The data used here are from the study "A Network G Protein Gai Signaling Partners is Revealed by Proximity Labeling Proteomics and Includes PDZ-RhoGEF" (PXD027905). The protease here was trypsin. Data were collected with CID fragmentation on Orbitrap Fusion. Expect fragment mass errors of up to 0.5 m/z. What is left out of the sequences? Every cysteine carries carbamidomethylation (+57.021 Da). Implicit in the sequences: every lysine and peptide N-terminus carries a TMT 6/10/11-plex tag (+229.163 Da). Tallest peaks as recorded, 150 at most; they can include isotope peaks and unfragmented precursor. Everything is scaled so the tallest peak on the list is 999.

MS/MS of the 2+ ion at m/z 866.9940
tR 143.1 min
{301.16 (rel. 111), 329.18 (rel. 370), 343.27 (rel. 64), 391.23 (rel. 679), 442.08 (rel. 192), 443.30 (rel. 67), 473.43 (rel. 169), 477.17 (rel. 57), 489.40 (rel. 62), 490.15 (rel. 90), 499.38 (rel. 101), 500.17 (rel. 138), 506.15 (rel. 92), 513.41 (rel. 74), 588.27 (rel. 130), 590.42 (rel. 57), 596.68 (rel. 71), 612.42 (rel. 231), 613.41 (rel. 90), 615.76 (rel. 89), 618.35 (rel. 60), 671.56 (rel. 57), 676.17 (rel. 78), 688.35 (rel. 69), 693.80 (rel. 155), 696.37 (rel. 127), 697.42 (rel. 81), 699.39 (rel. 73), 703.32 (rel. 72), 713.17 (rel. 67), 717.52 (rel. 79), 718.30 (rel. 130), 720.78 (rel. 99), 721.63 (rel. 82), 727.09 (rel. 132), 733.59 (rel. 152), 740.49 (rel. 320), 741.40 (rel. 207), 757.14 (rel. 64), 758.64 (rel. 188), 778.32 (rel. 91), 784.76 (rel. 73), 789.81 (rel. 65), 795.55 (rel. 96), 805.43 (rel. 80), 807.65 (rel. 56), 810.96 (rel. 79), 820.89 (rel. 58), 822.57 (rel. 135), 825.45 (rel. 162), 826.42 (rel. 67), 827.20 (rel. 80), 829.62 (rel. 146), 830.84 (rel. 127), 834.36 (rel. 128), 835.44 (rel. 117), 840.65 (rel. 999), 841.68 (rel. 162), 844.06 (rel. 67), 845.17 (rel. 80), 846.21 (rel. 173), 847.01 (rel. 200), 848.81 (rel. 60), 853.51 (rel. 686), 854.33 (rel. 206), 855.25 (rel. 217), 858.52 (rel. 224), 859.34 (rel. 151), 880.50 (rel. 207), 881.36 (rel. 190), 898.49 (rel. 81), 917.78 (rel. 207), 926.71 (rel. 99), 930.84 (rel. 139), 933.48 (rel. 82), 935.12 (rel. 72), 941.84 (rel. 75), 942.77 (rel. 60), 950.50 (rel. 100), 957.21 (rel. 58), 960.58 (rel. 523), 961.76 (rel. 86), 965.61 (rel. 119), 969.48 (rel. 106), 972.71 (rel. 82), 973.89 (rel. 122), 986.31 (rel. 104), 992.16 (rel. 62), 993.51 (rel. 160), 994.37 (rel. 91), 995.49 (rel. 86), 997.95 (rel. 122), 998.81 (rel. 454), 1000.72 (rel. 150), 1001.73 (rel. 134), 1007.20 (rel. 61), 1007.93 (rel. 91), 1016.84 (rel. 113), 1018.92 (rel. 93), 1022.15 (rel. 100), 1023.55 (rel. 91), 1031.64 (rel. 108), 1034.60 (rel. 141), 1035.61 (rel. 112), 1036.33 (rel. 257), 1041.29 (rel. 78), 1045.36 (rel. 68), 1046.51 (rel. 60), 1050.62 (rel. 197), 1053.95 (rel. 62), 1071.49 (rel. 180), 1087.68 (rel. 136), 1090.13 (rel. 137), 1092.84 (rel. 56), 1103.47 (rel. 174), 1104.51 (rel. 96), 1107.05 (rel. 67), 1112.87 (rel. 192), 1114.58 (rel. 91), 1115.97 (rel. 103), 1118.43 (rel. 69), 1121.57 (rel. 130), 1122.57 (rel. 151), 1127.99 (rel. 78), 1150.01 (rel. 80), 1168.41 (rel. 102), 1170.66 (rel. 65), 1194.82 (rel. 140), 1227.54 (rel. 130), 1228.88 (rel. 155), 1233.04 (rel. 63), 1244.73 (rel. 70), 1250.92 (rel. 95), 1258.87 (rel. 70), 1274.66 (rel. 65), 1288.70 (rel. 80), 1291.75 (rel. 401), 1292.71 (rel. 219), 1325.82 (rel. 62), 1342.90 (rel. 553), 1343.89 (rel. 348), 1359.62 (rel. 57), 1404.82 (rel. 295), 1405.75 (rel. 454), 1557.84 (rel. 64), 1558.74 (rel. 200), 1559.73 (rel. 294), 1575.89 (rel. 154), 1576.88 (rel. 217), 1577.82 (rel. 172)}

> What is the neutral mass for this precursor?
1731.973 Da, where the mass equals 2 times (m/z − 1.00728).

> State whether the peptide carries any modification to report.
Negative.

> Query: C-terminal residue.
Arginine, R.

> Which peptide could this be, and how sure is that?
VIGLQIFNIDTDR (firm)

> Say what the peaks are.
ion	m/z
a1+	301.16
b1+	329.18
y3+	391.23
b3+	499.38
y4+	506.15
b4+	612.42
b4+ iso1	613.41
b5+	740.49
b6+	853.51
b6+ iso1	854.33
y7+	880.50
y8+	993.51
y8+ iso1	994.37
b7+	1000.72
b8+	1114.58
y9+	1121.57
y11-NH3+	1274.66
y11+	1291.75
y11+ iso1	1292.71
b10-NH3+	1325.82
b10+	1342.90
b10+ iso1	1343.89
y12+	1404.82
b12+	1558.74

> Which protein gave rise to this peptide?
Cell division cycle-associated protein 2 (CDCA2, Q69YH5), residues 221 to 233.